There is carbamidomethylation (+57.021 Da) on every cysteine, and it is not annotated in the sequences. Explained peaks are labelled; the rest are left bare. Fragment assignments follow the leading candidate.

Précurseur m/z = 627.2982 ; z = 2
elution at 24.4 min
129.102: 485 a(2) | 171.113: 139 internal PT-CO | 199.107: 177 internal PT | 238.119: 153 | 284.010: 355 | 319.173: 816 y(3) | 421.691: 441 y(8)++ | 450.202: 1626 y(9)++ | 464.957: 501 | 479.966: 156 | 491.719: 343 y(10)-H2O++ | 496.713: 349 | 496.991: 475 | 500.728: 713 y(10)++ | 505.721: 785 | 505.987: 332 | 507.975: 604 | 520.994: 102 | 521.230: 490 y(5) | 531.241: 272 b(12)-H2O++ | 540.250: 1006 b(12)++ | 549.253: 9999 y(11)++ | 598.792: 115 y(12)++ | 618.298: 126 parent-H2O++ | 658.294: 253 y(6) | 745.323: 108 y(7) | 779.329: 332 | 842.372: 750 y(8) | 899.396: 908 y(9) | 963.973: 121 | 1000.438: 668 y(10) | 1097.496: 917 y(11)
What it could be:
1. GVPTGPSHSDSGR - 99%
Modifications: none
Chemical formula: C50H80N18O20
Explained intensity: 83%
Order not fixed by the main ion series: S9-D10, S11-G12

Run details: Sample source (organism): Homo sapiens. Digestion was done with trypsin. Fragmentation = HCD.